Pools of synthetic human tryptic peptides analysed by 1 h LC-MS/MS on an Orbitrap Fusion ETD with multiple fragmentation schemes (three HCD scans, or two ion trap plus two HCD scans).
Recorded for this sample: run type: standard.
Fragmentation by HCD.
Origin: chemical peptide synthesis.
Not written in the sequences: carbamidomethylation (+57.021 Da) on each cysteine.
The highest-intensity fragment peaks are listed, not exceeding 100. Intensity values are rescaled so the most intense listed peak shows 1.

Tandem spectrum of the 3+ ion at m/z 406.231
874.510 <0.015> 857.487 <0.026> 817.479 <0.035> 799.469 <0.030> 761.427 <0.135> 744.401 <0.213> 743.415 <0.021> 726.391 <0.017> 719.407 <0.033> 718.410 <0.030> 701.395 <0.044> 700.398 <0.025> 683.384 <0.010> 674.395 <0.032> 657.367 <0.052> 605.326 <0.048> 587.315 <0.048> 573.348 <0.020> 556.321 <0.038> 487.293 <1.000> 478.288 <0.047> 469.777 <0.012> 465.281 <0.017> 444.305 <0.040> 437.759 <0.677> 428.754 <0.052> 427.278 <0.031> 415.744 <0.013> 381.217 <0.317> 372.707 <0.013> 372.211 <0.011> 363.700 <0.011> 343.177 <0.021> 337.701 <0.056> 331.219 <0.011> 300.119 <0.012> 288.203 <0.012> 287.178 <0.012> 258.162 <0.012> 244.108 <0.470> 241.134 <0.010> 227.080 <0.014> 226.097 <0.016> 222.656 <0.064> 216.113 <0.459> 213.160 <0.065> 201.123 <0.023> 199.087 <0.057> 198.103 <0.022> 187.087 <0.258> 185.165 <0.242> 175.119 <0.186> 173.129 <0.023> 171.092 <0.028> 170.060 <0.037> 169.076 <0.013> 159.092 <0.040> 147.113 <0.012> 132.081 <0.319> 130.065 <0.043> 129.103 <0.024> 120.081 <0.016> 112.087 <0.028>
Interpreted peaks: 175.12 y1 | 331.22 y2 | 444.31 y3 | 222.66 y3^2 | 573.35 y4 | 287.18 y4^2 | 674.40 y5 | 337.70 y5^2 | 761.43 y6 | 381.22 y6^2 | 874.51 y7 | 437.76 y7^2 | 487.29 y8^2 | 244.11 b2 | 343.18 b3 | 427.28 y3-NH3 | 556.32 y4-NH3 | 657.37 y5-NH3 | 743.42 y6-H2O | 744.40 y6-NH3 | 372.21 y6-H2O^2 | 372.71 y6-NH3^2 | 857.49 y7-NH3 | 428.75 y7-H2O^2 | 478.29 y8-H2O^2 | 226.10 b2-H2O | 216.11 a2 | 173.13 IS-CO internal | 185.17 VI-CO internal | 201.12 IS internal | 213.16 VI internal | 112.09 immonium R-NH3 | 159.09 immonium W
What it could be: {"GWVISTELRR": 0.99}
Mods: none | Calculated monoisotopic mass: 1215.6724 Da | Observed mass: 1215.671 Da | Order taken from the database: G1-W2